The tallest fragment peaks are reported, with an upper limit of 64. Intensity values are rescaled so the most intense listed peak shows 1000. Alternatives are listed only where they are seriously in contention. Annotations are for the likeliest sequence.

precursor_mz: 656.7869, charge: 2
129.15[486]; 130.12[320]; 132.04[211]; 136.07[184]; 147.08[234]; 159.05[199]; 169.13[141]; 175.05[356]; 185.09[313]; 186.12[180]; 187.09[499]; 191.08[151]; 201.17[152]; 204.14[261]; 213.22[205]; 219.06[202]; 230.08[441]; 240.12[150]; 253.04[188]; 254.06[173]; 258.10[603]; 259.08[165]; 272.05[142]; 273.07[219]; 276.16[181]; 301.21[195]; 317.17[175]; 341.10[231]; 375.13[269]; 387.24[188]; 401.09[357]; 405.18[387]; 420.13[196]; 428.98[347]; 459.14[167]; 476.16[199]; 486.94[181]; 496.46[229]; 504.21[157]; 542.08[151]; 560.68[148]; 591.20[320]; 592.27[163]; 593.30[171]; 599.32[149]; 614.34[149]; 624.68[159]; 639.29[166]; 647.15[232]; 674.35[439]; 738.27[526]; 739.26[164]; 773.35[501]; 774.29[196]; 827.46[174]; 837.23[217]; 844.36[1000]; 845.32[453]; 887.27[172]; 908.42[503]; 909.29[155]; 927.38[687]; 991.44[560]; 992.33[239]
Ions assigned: {"175.05": "y1", "375.13": "y3", "504.21": "y4", "591.20": "y5", "738.27": "y6", "837.23": "y7", "908.42": "y8", "258.10": "b2", "405.18": "b3", "476.16": "b4", "240.12": "b2-H2O", "230.08": "a2", "159.05": "imm W", "592.27": "y5 isotope", "739.26": "y6 isotope", "909.29": "y8 isotope"}
Candidate: AWM(+15.99)AVM(+15.99)SEAER, probability 99%
Molecular formula: C54H85N15O19S2 | Calculated mass: 1311.5588 Da | Cleavages seen: 8 of 10 | Organism: Rattus norvegicus | Measured neutral mass: 1311.559 Da | Residues the ladder does not order: A1-W2, A9-E10

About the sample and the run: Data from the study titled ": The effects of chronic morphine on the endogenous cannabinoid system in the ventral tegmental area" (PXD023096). The analysed material came from Rattus norvegicus. Experimental condition: strain: Sprague Dawley; material: ventral tegmental area tissue; extract: RIPA lysate, SDS-PAGE in-gel trypsin digest. The instrument used was Orbitrap Fusion Lumos. Fragment masses are of low resolution, good to about 0.5 m/z.